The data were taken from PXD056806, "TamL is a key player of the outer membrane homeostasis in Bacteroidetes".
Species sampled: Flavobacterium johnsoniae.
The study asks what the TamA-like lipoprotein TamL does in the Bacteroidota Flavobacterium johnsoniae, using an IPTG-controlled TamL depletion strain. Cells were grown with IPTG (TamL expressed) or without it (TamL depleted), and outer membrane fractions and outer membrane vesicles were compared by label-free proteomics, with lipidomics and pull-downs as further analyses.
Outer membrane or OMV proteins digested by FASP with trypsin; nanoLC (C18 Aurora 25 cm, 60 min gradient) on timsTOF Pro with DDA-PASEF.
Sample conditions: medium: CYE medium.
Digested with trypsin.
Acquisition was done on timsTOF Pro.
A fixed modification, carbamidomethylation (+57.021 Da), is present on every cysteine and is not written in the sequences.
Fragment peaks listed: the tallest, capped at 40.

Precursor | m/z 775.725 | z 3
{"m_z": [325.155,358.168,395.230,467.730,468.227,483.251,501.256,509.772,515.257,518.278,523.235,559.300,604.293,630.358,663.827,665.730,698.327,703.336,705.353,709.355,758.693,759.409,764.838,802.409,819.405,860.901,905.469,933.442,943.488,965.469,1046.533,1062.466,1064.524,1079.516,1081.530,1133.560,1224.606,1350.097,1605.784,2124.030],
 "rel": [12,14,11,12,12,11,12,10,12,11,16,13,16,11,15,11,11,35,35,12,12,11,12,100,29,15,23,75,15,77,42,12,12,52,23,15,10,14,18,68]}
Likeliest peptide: VTPPYSLFNNINYGDLQNQK (confidence 0.90)
Elemental formula: C105H157N27O33; Monoisotopic mass: 2324.1437 Da; Share of listed intensity explained: 31%; Cleavages seen: 7 of 19; Protein's organism: Flavobacterium johnsoniae; Precursor neutral mass: 2324.153 Da; Residues the ladder does not order: V1-P4, Y5-F8, G14-D15, L16-K20
Annotation:
b4 395.230
y5 630.358
y7 802.409
b8 905.469
y8 965.469
y9 1079.516
b10 1133.560